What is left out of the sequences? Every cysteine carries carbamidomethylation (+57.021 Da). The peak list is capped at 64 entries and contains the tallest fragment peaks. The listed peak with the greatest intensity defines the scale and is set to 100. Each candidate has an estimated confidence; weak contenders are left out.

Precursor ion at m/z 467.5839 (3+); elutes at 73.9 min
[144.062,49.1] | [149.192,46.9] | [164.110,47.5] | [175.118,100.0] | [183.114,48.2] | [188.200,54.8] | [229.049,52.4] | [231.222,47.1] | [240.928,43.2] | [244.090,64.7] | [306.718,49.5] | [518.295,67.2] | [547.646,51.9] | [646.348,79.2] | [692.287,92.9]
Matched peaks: y(1) 175.12, b(3) 244.09, y(4) 518.30, y(5) 646.35
Possible identities:
1) GGEVLDALQELTR [highly likely]
Modifications: none | Elemental formula: C59H101N17O22 | Precursor error: -0.6 ppm | Intensity explained: 35% | Backbone bonds with an ion: 4 of 12 | Precursor neutral mass: 1399.730 Da

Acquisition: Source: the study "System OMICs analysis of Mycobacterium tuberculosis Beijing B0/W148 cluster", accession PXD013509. The specimen is from Mycobacterium tuberculosis. Cells grown statically in Middlebrook 7H9 with OADC, bead-beating lysis, SDS/DTT, 1D SDS-PAGE, in-gel trypsin digestion (fractionated or total load), C18 cleanup; nano-LC C18 with Q Exactive HF, data-dependent top-25 HCD. Sample details: material: cells; medium: Middlebrook 7H9 with OADC; extract: whole-cell lysate, in-gel trypsin digest. The proteins were cleaved with trypsin.